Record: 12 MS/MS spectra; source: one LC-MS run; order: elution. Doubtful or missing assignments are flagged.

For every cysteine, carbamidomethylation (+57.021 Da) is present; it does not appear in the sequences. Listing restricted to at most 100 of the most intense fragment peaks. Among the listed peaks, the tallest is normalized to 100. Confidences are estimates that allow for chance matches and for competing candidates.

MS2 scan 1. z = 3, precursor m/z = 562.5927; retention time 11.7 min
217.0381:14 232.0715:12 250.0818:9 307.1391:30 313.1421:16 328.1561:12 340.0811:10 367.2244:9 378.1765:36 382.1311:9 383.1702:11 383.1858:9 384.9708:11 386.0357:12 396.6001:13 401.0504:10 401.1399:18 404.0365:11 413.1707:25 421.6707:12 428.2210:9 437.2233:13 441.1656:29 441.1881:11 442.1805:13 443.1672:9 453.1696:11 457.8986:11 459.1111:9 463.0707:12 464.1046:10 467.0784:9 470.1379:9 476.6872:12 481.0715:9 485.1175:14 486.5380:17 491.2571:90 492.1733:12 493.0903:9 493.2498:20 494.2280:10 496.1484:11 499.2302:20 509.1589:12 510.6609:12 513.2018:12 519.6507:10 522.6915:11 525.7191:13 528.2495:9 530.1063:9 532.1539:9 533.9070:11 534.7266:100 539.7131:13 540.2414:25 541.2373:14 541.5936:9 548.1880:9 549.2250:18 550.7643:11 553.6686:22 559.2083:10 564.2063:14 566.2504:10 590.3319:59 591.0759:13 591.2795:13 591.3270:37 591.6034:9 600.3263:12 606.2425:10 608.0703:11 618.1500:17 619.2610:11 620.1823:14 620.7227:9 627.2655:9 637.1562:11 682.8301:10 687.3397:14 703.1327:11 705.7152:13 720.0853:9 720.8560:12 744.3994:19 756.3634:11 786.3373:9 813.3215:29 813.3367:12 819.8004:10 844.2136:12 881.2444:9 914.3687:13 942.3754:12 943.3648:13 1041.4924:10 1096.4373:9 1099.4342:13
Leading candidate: SSEHVSEGET[-18.0106]AVLACK (90%)
Precursor mass error: -9.7 ppm
Backbone bonds with an ion: 11 of 15
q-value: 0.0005
Labelled peaks: 307.1391 [y(2) +CK], 378.1765 [y(3) +A], 491.2571 [y(4) +L], 590.3319 [y(5) +V], 744.3994 [y(7) +T[-18.0106]A], 437.2233 [y(8) 2+ +E], 756.3634 [y(14) 2+], 441.1656 [b(4)], 540.2414 [b(5) +V], 627.2655 [b(6) +S], 813.3367 [b(8) +EG], 942.3754 [b(9) +E], 513.2018 [b(10) 2+ +T[-18.0106]], 1096.4373 [b(11) +A], 428.2210 [y(8)-H2O 2+], 1041.4924 [y(10)-H2O], 682.8301 [y(13)-H2O 2+], 539.7131 [b(11)-H2O 2+], 413.1707 [a(4)], 914.3687 [a(9)], 383.1858 [ET[-18.0106]AV internal]

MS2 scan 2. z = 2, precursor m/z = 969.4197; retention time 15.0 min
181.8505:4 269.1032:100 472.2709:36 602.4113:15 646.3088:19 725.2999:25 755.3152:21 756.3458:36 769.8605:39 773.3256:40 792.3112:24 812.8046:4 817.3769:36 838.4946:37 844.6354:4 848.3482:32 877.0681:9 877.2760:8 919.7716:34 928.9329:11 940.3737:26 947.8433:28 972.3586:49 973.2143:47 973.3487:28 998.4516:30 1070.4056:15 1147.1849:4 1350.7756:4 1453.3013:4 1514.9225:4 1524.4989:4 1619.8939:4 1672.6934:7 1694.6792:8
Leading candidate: HMPTEESGAPQEGDDLPK (80%)
Labelled peaks: 472.2709 [y(4)], 269.1032 [b(2) +HM], 940.3737 [b(9)], 1694.6792 [b(16)]

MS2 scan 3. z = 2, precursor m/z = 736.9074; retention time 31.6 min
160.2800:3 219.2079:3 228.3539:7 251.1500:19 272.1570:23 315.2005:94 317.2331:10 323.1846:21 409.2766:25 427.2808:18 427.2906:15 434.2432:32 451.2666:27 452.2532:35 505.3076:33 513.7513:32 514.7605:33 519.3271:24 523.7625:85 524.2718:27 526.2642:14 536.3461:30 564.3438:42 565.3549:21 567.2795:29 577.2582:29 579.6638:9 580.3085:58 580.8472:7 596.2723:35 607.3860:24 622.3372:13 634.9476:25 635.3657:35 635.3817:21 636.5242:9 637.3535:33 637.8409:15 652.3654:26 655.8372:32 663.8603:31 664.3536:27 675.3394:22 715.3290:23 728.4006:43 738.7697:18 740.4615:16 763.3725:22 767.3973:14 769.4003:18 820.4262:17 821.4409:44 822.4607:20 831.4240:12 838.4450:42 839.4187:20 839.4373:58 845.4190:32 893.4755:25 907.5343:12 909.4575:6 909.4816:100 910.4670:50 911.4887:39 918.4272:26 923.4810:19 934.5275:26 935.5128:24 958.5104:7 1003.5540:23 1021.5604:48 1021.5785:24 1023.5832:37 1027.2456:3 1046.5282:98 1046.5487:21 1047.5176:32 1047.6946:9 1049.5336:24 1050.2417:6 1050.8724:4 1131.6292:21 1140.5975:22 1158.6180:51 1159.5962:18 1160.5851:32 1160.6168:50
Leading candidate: SLILHAADISHPAK (99%)
Precursor mass error: -9.8 ppm
Backbone bonds with an ion: 10 of 13
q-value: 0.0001
Labelled peaks: 315.2005 [y(3) +PAK], 452.2532 [y(4) +H], 652.3654 [y(6) +IS], 767.3973 [y(7) +D], 838.4450 [y(8) +A], 909.4816 [y(9) +A], 1046.5282 [y(10) +H], 523.7625 [y(10) 2+], 1159.5962 [y(11) +L], 580.3085 [y(11) 2+], 427.2906 [b(4)], 564.3438 [b(5) +H], 635.3817 [b(6) +A], 821.4409 [b(8) +AD], 934.5275 [b(9) +I], 1021.5604 [b(10) +S], 1158.6180 [b(11) +H], 663.8603 [b(13) 2+ +PA], 820.4262 [y(8)-H2O], 514.7605 [y(10)-H2O 2+], 409.2766 [b(4)-H2O], 1003.5540 [b(10)-H2O], 1140.5975 [b(11)-H2O], 607.3860 [a(6)], 728.4006 [prec-NH3 2+], 251.1500 [LH internal]

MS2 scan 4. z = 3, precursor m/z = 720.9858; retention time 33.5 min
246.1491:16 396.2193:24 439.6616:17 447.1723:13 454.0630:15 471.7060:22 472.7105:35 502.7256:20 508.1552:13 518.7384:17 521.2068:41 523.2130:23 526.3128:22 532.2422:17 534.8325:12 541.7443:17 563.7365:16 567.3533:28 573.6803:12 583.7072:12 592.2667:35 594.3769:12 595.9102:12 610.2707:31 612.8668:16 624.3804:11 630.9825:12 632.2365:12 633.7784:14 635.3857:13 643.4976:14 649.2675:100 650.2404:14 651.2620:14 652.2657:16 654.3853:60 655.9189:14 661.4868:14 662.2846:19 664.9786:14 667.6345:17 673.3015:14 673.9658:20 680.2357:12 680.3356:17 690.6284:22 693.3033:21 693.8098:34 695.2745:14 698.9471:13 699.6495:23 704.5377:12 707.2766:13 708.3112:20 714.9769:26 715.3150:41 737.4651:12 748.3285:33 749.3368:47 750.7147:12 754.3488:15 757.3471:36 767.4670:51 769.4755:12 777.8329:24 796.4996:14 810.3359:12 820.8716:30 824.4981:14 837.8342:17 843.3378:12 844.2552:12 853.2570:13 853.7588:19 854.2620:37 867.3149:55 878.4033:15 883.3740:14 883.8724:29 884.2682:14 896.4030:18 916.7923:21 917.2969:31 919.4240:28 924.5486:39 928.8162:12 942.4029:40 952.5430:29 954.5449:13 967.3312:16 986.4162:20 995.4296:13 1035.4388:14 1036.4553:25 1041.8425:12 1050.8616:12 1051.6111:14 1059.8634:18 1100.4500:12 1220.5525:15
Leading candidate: GPQLFHM[+15.9949]DPSGT[-18.0106]FVQCDAR (25%); else GPQLFHM[+15.9949]DPS[-18.0106]GTFVQCDAR (10%)
Labelled peaks, assuming the first: 246.1491 [y(2) +AR], 521.2068 [y(4) +CD], 649.2675 [y(5) +Q], 748.3285 [y(6) +V], 1035.4388 [y(9) +GT[-18.0106]F], 610.2707 [y(11) 2+ +PS], 883.3740 [y(15) 2+], 396.2193 [b(4)], 680.3356 [b(6) +FH], 942.4029 [b(8) +M[+15.9949]D], 471.7060 [b(8) 2+], 563.7365 [b(10) 2+ +PS], 592.2667 [b(11) 2+ +G], 633.7784 [b(12) 2+ +T[-18.0106]], 820.8716 [b(15) 2+ +FVQ], 632.2365 [y(5)-NH3], 995.4296 [y(17)-NH3 2+], 810.3359 [b(7)-NH3], 878.4033 [b(8)-CH4SO], 699.6495 [prec-CH4SO 3+], 714.9769 [prec-H2O 3+], 715.3150 [prec-NH3 3+], 883.8724 [y(15) 2+ isotope]

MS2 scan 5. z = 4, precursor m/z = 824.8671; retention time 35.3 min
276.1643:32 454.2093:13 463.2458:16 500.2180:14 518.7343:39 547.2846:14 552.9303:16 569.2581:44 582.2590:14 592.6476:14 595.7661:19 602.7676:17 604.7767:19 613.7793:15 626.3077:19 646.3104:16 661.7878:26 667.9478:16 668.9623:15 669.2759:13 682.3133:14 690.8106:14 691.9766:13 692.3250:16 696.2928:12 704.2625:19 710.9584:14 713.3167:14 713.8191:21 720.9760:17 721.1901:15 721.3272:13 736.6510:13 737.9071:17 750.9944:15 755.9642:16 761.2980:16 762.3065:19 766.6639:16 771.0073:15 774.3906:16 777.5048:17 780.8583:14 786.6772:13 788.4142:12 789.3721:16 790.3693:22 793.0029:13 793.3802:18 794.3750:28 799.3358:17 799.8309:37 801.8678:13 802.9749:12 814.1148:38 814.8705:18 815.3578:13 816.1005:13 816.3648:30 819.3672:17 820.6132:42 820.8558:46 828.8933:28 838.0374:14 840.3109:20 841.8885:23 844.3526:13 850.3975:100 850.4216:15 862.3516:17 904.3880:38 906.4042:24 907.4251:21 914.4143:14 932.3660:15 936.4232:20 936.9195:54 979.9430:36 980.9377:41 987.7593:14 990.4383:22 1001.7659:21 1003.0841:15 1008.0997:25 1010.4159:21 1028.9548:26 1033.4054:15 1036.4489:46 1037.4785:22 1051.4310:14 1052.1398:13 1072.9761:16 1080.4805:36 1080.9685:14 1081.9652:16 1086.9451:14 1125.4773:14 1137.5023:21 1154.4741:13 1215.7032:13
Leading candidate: FKPGESFGGETSNSGDPHK[+43.0058]GFSVDYYNTTK (30%)
Labelled peaks: 463.2458 [y(4)], 626.3077 [y(5) +Y], 789.3721 [y(6) +Y], 904.3880 [y(7) +D], 801.8678 [y(13) 2+], 936.4232 [y(16) 2+ +GDP], 979.9430 [y(17) 2+ +S], 1080.4805 [y(19) 2+ +SN], 816.3648 [y(22) 3+ +GET], 276.1643 [b(2) +FK], 646.3104 [b(6)], 793.3802 [b(7) +F], 850.3975 [b(8) +G], 907.4251 [b(9) +G], 454.2093 [b(9) 2+], 1036.4489 [b(10) +E], 518.7343 [b(10) 2+], 1137.5023 [b(11) +T], 569.2581 [b(11) 2+], 713.3167 [b(14) 2+ +SNS], 799.3358 [b(16) 2+ +GD], 841.8885 [y(14)-NH3 2+], 820.6132 [prec-NH3 4+], 713.8191 [b(14) 2+ isotope]

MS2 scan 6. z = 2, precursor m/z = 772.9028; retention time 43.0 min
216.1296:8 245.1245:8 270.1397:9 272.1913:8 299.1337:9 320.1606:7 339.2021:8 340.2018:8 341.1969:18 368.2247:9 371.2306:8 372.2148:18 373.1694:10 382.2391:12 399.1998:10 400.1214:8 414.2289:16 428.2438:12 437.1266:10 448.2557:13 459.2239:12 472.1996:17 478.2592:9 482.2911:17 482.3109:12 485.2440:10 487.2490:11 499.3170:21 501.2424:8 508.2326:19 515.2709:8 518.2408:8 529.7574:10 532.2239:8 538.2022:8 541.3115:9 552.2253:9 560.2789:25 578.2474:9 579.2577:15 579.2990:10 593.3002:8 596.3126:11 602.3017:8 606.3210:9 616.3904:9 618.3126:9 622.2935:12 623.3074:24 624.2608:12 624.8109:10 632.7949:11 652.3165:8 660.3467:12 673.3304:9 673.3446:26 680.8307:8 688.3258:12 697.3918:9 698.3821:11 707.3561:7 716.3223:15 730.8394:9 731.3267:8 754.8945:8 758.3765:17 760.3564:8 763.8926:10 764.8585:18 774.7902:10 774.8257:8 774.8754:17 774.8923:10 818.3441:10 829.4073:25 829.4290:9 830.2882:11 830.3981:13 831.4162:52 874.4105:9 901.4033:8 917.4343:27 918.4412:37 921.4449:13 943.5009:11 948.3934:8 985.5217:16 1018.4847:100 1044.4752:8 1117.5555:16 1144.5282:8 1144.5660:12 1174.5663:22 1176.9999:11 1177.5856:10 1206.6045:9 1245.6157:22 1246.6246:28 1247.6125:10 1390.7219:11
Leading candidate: ISVAGVTSGNVGYLAH (90%)
Precursor mass error: -5.4 ppm
Backbone bonds with an ion: 8 of 15
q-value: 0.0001
Labelled peaks: 340.2018 [y(3) +LAH], 560.2789 [y(5) +GY], 830.3981 [y(8) +GNV], 917.4343 [y(9) +S], 459.2239 [y(9) 2+], 1018.4847 [y(10) +T], 1117.5555 [y(11) +V], 1174.5663 [y(12) +G], 1245.6157 [y(13) +A], 623.3074 [y(13) 2+], 371.2306 [b(4)], 428.2438 [b(5) +G], 985.5217 [b(11)], 485.2440 [y(4)-H2O], 501.2424 [y(10)-NH3 2+], 707.3561 [y(15)-H2O 2+], 697.3918 [b(8)-H2O], 272.1913 [a(3)], 763.8926 [prec-H2O 2+], 320.1606 [VGY internal], 1246.6246 [y(13) isotope]

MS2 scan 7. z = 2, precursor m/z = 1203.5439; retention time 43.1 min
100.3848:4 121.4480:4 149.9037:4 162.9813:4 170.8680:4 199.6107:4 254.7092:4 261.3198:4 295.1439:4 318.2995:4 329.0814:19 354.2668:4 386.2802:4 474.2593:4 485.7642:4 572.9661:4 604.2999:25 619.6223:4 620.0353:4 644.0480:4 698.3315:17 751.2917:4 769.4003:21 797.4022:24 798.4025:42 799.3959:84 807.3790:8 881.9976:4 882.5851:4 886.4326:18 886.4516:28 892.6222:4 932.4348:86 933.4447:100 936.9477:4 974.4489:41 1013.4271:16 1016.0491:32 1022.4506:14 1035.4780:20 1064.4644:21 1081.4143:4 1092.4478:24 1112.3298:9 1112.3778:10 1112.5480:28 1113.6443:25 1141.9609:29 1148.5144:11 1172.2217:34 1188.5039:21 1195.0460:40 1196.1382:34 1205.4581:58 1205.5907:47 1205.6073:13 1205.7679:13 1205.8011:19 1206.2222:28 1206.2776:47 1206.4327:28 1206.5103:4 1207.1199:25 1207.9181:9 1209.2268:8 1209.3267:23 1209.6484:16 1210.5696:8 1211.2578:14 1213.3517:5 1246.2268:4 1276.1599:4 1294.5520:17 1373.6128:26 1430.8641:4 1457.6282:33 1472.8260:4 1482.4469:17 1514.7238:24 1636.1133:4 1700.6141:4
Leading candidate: no confident match

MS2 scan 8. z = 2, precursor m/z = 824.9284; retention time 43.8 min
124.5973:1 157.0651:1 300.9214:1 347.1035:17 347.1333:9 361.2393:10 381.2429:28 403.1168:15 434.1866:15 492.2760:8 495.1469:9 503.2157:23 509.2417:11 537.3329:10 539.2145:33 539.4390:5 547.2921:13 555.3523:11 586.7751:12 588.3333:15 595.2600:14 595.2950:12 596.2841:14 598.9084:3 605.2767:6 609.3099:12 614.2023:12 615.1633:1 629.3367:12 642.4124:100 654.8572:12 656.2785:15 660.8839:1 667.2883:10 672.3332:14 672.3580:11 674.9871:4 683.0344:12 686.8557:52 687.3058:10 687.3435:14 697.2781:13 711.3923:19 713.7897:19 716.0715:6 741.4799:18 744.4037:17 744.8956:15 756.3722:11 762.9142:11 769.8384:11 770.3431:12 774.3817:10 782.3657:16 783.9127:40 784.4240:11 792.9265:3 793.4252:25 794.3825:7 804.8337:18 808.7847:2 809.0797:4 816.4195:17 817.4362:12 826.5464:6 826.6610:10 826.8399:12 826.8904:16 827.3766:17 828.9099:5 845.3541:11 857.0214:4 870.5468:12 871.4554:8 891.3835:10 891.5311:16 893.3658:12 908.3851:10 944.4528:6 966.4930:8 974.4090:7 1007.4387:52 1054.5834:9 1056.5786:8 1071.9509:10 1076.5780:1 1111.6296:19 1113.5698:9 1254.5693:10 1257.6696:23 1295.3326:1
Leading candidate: YLDM[+15.9949]GTT[-18.0106]QVPLATLK (60%); else YLDM[+15.9949]GT[-18.0106]TQVPLATLK (25%)
Labelled peaks, assuming the first: 361.2393 [y(3) +TLK], 642.4124 [y(6) +PLA], 741.4799 [y(7) +V], 1257.6696 [y(12)], 629.3367 [y(12) 2+], 686.8557 [y(13) 2+ +D], 539.2145 [b(4)], 697.2781 [b(6) +GT], 908.3851 [b(8) +T[-18.0106]Q], 1007.4387 [b(9) +V], 654.8572 [y(13)-CH4SO 2+], 792.9265 [prec-CH4SO 2+], 816.4195 [prec-NH3 2+], 381.2429 [VPLA internal]

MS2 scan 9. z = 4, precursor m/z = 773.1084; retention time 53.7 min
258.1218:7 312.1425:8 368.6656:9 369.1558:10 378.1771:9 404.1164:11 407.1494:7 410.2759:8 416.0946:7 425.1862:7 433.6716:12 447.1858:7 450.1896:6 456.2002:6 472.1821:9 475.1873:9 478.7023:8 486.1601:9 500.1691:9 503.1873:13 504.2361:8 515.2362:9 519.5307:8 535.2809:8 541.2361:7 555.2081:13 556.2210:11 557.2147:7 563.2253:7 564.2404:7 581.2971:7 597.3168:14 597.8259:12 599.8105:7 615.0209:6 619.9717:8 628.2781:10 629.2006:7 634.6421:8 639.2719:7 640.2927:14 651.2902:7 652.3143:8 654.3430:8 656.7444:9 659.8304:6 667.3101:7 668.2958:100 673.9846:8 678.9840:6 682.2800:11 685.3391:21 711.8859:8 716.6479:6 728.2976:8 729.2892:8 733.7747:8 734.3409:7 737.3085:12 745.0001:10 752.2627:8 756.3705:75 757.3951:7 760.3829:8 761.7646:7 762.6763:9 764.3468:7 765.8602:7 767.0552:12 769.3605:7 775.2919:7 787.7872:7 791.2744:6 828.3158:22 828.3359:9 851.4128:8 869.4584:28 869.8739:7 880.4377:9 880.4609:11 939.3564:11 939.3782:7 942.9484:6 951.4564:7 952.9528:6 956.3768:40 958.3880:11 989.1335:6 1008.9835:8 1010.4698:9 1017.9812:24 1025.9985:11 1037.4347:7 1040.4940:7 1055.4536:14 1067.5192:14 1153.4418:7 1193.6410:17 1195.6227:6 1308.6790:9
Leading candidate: SHSENLCQVDCQ[-17.0265]DLLNPNLLAGIHCAK (60%); else SHSENLCQVDCQDLLN[-17.0265]PNLLAGIHCAK (10%)
Labelled peaks, assuming the first: 378.1771 [y(3) +CAK], 515.2362 [y(4) +H], 258.1218 [y(4) 2+], 685.3391 [y(6) +GI], 756.3705 [y(7) +A], 869.4584 [y(8) +L], 1193.6410 [y(11) +PNL], 597.3168 [y(11) 2+], 654.3430 [y(12) 2+ +N], 880.4609 [y(16) 2+], 1017.9812 [y(18) 2+ +DC], 678.9840 [y(18) 3+], 1067.5192 [y(19) 2+ +V], 555.2081 [b(5)], 668.2958 [b(6) +L], 828.3359 [b(7) +C], 956.3768 [b(8) +Q], 478.7023 [b(8) 2+], 1055.4536 [b(9) +V], 951.4564 [y(17)-H2O 2+], 1008.9835 [y(18)-H2O 2+], 939.3564 [b(8)-NH3], 1037.4347 [b(9)-H2O], 1153.4418 [b(10)-NH3], 656.7444 [b(11)-H2O 2+], 486.1601 [VDCQ[-17.0265] internal], 503.1873 [CQVD internal]

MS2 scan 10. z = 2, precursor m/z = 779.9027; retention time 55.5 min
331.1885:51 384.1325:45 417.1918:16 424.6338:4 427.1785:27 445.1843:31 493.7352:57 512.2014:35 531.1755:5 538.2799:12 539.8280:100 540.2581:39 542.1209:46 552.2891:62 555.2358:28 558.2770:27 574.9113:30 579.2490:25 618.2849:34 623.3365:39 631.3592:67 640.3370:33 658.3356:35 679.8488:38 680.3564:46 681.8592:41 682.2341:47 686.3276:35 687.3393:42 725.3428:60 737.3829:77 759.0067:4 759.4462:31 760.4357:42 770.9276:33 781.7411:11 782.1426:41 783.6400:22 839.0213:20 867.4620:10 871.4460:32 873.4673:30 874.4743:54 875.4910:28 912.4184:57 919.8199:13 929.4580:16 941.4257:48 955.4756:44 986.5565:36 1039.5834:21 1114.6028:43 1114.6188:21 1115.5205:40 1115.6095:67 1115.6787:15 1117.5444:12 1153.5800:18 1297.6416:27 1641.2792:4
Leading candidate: SLDQ[+0.9840]QIKDWLSPK (85%); else SLDQQ[+0.9840]IKDWLSPK (15%)
Precursor mass error: -8.4 ppm
Backbone bonds with an ion: 8 of 12
Labelled peaks, assuming the first: 331.1885 [y(3) +SPK], 873.4673 [y(7)], 986.5565 [y(8) +I], 1114.6188 [y(9) +Q], 679.8488 [y(11) 2+ +DQ[+0.9840]], 445.1843 [b(4)], 686.3276 [b(6) +QI], 929.4580 [b(8) +KD], 1115.5205 [b(9) +W], 558.2770 [b(9) 2+], 658.3356 [b(11) 2+ +LS], 427.1785 [b(4)-H2O], 555.2358 [b(5)-H2O], 912.4184 [b(8)-NH3], 1297.6416 [b(11)-H2O], 417.1918 [a(4)], 680.3564 [y(11) 2+ isotope]

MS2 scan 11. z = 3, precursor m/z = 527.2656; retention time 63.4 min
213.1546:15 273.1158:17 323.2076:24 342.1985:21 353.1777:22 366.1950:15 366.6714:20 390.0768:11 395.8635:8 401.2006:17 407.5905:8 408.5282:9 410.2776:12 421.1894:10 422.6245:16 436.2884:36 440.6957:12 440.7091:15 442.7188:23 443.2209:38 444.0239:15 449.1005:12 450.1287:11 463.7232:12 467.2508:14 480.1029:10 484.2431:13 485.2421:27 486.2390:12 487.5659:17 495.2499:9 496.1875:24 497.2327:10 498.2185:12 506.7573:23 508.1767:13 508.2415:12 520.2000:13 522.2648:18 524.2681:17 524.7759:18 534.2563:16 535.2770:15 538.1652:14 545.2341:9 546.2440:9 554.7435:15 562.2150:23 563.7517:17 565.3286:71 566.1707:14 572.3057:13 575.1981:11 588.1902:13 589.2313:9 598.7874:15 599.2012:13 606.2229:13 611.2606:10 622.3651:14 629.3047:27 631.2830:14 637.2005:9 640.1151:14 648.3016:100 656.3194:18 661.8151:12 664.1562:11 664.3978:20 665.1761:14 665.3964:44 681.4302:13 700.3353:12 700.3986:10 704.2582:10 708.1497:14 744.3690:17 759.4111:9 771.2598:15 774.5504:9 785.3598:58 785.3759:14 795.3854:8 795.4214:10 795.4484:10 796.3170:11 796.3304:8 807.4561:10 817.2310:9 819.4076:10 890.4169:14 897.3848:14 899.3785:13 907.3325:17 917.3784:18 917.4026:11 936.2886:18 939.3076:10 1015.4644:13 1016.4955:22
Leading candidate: QLVLE[-18.0106]VMHNLMDR (80%)
Labelled peaks: 421.1894 [y(3) +MDR], 534.2563 [y(4) +L], 648.3016 [y(5) +N], 785.3759 [y(6) +H], 1015.4644 [y(8) +VM], 508.2415 [y(8) 2+], 563.7517 [y(9) 2+ +E[-18.0106]], 565.3286 [b(5)], 664.3978 [b(6) +V], 795.4484 [b(7) +M], 273.1158 [y(2)-NH3], 631.2830 [y(5)-NH3], 899.3785 [y(7)-NH3], 554.7435 [y(9)-H2O 2+], 323.2076 [b(3)-H2O], 436.2884 [b(4)-H2O]

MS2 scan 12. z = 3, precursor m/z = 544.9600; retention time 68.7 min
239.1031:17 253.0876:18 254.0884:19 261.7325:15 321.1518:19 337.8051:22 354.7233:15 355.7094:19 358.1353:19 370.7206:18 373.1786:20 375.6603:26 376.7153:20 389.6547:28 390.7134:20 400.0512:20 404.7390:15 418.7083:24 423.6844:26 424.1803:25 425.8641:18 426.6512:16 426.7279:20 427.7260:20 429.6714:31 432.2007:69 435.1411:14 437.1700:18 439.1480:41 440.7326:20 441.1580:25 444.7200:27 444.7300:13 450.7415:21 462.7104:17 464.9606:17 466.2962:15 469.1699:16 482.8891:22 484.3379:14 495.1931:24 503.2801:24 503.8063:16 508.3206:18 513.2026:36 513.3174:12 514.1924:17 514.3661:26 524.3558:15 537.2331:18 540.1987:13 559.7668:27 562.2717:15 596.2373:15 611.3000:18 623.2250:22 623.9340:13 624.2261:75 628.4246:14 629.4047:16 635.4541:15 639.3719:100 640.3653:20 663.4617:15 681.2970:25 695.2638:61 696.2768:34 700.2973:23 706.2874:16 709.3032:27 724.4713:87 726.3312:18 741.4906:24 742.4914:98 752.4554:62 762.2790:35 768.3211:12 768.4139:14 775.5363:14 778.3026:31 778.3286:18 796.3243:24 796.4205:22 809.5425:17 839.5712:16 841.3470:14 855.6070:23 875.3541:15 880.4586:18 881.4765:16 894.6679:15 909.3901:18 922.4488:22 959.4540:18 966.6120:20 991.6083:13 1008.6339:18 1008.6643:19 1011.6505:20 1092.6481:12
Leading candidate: HDADGQATLLN[-17.0265]LLLR (35%)
Labelled peaks: 514.3661 [y(4)], 724.4713 [y(6) +LN[-17.0265]], 253.0876 [b(2) +HD], 439.1480 [b(4) +AD], 624.2261 [b(6) +GQ], 695.2638 [b(7) +A], 796.3243 [b(8) +T], 909.3901 [b(9) +L], 991.6083 [y(9)-H2O], 778.3026 [b(8)-H2O], 389.6547 [b(8)-H2O 2+], 596.2373 [a(6)], 768.3211 [a(8)]

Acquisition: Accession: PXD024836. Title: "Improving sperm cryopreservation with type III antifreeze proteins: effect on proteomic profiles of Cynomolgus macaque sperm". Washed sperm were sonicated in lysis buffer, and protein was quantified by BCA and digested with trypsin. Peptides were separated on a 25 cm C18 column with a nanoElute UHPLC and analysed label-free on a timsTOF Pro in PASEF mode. Proteins were cut into peptides with trypsin. The measurements were made on timsTOF Pro.